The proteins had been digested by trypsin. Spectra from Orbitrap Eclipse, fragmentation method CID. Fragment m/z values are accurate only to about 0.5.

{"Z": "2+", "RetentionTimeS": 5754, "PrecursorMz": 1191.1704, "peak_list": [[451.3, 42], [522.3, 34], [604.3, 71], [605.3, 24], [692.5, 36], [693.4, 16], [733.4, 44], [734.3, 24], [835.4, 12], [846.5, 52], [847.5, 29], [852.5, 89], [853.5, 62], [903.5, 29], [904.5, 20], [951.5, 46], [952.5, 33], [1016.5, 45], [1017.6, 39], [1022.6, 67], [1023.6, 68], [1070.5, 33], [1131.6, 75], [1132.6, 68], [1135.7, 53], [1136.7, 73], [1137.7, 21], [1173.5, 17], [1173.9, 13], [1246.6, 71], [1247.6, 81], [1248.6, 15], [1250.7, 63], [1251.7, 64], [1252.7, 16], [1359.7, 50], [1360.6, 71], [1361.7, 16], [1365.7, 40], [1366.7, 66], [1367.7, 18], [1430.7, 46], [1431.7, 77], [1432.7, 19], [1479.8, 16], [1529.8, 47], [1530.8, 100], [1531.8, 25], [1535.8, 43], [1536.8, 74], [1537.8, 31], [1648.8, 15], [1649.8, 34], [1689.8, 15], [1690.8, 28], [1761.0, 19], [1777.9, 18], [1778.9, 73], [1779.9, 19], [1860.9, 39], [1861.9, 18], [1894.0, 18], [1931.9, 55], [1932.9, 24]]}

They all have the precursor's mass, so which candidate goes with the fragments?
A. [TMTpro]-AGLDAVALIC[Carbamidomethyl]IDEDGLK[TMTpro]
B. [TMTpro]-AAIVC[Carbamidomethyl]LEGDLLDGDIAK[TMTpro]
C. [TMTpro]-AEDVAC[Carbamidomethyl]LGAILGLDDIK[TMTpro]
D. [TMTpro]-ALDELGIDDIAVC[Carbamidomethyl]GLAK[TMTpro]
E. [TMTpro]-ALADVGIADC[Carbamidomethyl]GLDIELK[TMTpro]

Best fit: D
Tally of matched b and y ions: 5 for A, 2 for B, 2 for C, 23 for D and 4 for E.

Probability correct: 99%
Peak annotations:
* 852.5 = y5
* 1131.6 = b8
* 604.3 = b3
* 1246.6 = b9
* 1132.6 = b8 isotope
* 1022.6 = y7
* 1250.7 = y9
* 853.5 = y5 isotope
* 1135.7 = y8
* 846.5 = b5
* 1359.7 = b10
* 1529.8 = b12
* 951.5 = y6
* 1430.7 = b11
* 1016.5 = b7
* 733.4 = b4
* 1535.8 = y12
* 451.3 = y1
* 1365.7 = y10
* 692.5 = y4
* 522.3 = y2
* 952.5 = y6 isotope
* 847.5 = b5 isotope
* 903.5 = b6
* 734.3 = b4 isotope
* 605.3 = b3 isotope
* 904.5 = b6 isotope
* 1761.0 = y14-17
* 1777.9 = y14
* 693.4 = y4 isotope
* 1689.8 = b13
* 1648.8 = y13
* 835.4 = y5-17